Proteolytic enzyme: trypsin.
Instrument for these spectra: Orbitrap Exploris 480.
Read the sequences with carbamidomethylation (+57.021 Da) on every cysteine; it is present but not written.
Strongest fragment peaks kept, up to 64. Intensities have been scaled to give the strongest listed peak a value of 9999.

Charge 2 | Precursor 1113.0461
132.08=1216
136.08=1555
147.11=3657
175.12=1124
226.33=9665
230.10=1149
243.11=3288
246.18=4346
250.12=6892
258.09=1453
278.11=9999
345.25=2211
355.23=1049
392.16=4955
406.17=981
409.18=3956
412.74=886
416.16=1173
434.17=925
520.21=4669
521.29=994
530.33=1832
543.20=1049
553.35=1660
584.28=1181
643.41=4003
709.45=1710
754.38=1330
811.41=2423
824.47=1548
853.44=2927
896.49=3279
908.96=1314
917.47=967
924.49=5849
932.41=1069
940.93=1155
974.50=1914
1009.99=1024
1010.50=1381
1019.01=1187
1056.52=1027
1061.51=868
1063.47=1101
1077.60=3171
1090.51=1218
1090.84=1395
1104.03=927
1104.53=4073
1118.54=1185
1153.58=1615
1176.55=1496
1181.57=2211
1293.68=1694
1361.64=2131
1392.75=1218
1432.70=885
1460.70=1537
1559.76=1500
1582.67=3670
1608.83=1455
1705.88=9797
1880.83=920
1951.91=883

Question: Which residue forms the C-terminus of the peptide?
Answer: It is lysine (K).

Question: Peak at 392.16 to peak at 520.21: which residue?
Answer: The two peaks differ by 128.05; this matches glutamine (Q), residue mass 128.06.

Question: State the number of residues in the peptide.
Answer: 19 residues in total.

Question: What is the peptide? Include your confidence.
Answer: NYNQPSEVTDRYDLGQVVK
Confidence in the match: 0.99
Lower-ranked matches: -

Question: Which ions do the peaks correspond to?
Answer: imm Y at 136.08, y1 at 147.11, internal NQ at 243.11, y2 at 246.18, a2 at 250.12, b2 at 278.11, y3 at 345.25, b3 at 392.16, internal YNQ at 406.17, b4 at 520.21, y5 at 530.33, y6 at 643.41, y15^2 at 853.44, y16-NH3^2 at 908.96, y16^2 at 917.47, b8 at 932.41, y17^2 at 974.50, y9 at 1077.60, precursor-H2O^2 at 1104.03, precursor-NH3^2 at 1104.53, y11 at 1293.68, y12 at 1392.75, b13 at 1582.67, y14 at 1608.83, y15 at 1705.88, b16 at 1880.83

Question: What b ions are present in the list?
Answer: b2, b3, b4, b8, b13 and b16.

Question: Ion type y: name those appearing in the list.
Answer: y1, y2, y3, y5, y6, y9, y11, y12, y14, y15, y16 and y17.

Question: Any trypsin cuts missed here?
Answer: Yes: after R11 (1 in all).